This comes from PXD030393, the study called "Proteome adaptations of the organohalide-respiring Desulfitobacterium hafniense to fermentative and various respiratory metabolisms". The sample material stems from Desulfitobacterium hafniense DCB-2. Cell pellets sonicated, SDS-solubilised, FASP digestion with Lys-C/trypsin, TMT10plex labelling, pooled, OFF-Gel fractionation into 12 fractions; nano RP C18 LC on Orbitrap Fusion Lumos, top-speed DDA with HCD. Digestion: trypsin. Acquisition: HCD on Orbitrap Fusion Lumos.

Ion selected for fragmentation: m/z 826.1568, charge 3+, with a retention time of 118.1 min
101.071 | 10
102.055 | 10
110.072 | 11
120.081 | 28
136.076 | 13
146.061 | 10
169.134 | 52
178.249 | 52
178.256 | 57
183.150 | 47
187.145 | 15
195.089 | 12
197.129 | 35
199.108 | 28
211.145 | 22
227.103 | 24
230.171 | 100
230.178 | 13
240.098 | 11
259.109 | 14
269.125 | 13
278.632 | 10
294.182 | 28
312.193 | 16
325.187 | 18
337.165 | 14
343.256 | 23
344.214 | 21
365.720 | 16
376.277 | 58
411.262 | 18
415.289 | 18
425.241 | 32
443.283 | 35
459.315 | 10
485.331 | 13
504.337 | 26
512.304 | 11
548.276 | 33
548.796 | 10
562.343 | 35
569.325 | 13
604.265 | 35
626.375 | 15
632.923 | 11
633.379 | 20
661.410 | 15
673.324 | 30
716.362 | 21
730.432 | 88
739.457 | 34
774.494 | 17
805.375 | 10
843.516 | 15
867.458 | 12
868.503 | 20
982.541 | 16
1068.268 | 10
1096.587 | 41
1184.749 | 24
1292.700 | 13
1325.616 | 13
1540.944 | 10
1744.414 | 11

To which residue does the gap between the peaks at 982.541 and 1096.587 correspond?
A residue mass of 114.043, that of asparagine (N), matches the observed gap of 114.046.

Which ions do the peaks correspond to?
102.055 immonium E, 230.171 cleaved tag, 294.182 int(PVP), 312.193 int(PTL), 343.256 b1, 376.277 y1, 411.262 int(VPTL), 562.343 y3, 626.375 b4, 661.410 y4, 739.457 b5, 774.494 y5, 868.503 b6, 982.541 b7, 1096.587 b8, 1184.749 y9, 1292.700 b10

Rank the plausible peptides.
- [TMT6plex]-LPEGLENNPVPTLVLVGEK[TMT6plex] (0.99)

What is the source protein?
Alpha/beta hydrolase fold protein (Dhaf_1270, B8G1B2), residues 181 to 199.

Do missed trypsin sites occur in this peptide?
Zero missed sites.

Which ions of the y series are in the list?
y1, y3, y4, y5 and y9.

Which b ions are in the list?
b1, b4, b5, b6, b7, b8 and b10.